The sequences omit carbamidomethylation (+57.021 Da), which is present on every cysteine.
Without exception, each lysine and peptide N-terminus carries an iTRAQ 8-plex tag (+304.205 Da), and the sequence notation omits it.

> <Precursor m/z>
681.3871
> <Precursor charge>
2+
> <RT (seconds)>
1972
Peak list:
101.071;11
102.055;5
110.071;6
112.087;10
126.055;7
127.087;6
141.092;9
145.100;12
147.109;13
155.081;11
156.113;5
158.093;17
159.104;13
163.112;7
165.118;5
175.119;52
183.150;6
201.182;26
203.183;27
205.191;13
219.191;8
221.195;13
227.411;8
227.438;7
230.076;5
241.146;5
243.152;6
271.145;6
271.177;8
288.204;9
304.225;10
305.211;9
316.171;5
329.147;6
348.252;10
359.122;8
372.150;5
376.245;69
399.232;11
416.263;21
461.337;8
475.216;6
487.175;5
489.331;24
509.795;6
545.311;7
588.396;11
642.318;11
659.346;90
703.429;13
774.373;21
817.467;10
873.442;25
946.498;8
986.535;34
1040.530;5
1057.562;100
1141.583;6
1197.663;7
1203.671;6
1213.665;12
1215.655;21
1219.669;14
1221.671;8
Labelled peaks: 175.119 [y1 +R], 288.204 [y2 +L], 416.263 [y3 +Q], 545.311 [y4 +E], 659.346 [y5 +N], 774.373 [y6 +D], 873.442 [y7 +V], 986.535 [y8 +L], 376.245 [b1 +A], 489.331 [b2 +L], 588.396 [b3 +V], 703.429 [b4 +D], 817.467 [b5 +N], 946.498 [b6 +E], 158.093 [y1-NH3], 271.177 [y2-NH3], 399.232 [y3-NH3], 642.318 [y5-NH3], 1057.562 [b7-NH3], 348.252 [a1], 461.337 [a2], 230.076 [internal DN], 329.147 [internal VDN], 359.122 [internal DNE], 372.150 [internal NEQ], 487.175 [internal DNEQ], 101.071 [imm. Q], 102.055 [imm. E], 112.087 [imm. R-NH3], 305.211 [intact tag]
Likeliest peptide: ALVDNEQLR
ID confidence: secure, 99%
Lower-ranked matches: -
Chemical formula: C51[13C]7H100N17[15N]O19
Theoretical neutral mass: 1360.7617 Da
Explained intensity: 66%
Bonds covered: 8 of 8
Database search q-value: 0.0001
Stretches of unproven order: none

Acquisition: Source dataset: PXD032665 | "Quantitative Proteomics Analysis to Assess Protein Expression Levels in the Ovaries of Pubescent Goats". Species: Capra hircus. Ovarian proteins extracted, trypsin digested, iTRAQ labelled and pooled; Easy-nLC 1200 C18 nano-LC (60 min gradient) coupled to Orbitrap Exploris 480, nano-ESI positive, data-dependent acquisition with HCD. The sample: strain: Anhui white goat; material: ovary; itraq mix: prepubertal and pubertal ovaries. Cleavage enzyme: trypsin.